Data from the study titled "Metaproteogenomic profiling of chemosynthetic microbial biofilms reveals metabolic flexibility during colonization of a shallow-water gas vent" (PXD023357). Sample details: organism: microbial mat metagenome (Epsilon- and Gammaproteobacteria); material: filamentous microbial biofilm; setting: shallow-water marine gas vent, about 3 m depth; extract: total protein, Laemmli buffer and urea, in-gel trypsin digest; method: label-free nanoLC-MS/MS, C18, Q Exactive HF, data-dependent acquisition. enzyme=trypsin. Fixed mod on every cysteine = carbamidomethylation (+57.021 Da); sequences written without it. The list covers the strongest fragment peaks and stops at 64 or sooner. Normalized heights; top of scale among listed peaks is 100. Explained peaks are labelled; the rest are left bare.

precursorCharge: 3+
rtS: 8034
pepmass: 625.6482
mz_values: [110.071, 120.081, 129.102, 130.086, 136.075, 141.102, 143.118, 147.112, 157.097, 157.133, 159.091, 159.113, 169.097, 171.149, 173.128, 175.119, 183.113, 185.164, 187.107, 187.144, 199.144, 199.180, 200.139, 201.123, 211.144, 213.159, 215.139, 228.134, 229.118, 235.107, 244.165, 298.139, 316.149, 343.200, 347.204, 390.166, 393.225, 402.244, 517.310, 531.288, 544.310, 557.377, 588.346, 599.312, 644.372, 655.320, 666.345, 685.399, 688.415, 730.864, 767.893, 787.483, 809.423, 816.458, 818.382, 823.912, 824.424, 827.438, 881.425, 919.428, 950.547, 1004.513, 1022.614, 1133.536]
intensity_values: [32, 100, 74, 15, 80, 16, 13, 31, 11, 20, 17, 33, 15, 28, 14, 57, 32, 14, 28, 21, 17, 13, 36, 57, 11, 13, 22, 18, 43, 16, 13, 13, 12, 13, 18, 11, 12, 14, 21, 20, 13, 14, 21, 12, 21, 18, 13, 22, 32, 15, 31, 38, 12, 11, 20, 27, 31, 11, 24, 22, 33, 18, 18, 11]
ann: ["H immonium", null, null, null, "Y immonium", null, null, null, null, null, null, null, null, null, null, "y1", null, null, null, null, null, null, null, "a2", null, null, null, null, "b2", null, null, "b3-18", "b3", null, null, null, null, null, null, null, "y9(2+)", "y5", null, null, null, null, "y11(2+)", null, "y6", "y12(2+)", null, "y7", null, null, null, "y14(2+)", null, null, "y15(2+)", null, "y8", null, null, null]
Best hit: LDSVEDEHYVMAVLVR 99%
Mods: none
Monoisotopic mass: 1873.9244 Da
Cleavages seen: 11 of 15